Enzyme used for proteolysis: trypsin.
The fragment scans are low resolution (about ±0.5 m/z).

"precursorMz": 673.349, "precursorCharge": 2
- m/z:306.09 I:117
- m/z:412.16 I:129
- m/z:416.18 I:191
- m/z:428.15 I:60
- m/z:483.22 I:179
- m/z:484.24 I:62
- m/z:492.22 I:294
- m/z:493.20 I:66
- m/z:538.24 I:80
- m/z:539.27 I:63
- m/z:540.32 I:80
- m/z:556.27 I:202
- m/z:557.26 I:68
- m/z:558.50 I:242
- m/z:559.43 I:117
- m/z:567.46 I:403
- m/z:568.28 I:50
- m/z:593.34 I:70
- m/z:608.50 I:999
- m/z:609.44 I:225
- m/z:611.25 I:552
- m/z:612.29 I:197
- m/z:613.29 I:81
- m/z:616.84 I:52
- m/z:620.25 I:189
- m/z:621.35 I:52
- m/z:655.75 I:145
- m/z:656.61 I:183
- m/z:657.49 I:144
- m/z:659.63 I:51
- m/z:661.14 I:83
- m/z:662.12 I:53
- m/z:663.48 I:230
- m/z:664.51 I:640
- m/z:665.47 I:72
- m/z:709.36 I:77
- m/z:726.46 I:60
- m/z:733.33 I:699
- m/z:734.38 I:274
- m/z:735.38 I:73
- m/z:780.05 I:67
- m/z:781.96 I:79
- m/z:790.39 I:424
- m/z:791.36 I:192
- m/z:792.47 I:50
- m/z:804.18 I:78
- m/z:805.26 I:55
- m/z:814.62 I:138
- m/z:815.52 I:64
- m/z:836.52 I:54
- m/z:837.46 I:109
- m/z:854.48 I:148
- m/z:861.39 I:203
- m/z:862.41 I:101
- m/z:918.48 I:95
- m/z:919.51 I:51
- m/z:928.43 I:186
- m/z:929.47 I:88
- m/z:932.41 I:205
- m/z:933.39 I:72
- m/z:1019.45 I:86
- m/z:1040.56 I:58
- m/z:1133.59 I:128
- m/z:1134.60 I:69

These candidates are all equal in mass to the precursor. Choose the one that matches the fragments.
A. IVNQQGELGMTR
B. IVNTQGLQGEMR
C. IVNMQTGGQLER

Candidate B: IVNTQGLQGEMR. Ion types: b and y; matched: 4 for A, 16 for B and 6 for C.

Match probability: 0.99
Fragment assignments: 306.09 y2, 492.22 y4, 620.25 y5, 733.33 y6, 790.39 y7, 918.48 y8, 1019.45 y9, 1133.59 y10, 567.46 y10++, 616.84 y11++, 428.15 b4, 556.27 b5, 726.46 b7, 854.48 b8, 1040.56 b10, 538.24 b5-H2O, 709.36 b7-NH3, 836.52 b8-H2O, 837.46 b8-NH3, 664.51 prec-H2O++, 493.20 y4 isotope, 557.26 b5 isotope, 621.35 y5 isotope, 734.38 y6 isotope, 791.36 y7 isotope, 919.51 y8 isotope, 1134.60 y10 isotope